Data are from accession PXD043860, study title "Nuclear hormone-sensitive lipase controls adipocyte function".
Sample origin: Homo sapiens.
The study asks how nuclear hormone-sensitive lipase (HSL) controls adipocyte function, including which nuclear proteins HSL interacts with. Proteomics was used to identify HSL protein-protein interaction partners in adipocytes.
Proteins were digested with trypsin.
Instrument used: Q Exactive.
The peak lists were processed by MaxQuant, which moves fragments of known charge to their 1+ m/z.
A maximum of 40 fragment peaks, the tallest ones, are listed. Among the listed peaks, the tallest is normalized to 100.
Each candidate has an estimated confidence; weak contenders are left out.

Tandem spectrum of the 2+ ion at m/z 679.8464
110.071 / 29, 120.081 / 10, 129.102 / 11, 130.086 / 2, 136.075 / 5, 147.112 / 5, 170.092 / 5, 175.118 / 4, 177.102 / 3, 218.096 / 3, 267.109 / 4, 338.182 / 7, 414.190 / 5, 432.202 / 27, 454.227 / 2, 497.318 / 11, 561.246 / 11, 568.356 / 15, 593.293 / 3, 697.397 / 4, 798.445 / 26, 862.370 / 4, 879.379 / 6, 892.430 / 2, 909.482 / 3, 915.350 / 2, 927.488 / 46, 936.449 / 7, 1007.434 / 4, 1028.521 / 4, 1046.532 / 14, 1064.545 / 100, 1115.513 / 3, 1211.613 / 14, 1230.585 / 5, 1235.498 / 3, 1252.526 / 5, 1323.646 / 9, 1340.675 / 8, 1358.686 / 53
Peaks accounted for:
  1064.55 y9
  1358.69 p
  927.49 y8
  110.07 immonium H
  432.20 b3
  798.45 y7
  568.36 y5
  1046.53 y9-H2O
  1211.61 y10
  497.32 y4
  561.25 b4
  129.10 y1-H2O
  120.08 immonium F
  147.11 y1
  414.19 b3-H2O
  267.11 int(HE)
  697.40 y6
  862.37 b7
  909.48 y8-H2O
  130.09 y1-NH3
Match: FFHETEAPRPK
Estimated confidence: 99%
Competing matches: n/a
PTMs: none; Mass error: +0.3 ppm; Share of listed intensity explained: 81%; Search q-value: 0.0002; Source protein: NADH dehydrogenase [ubiquinone] 1 alpha subcomplex subunit 6 (NDUFA6, P56556); Protein positions: 106-116; Protein's organism: Homo sapiens; Measured neutral mass: 1357.678 Da; Residues the ladder does not order: P8-P10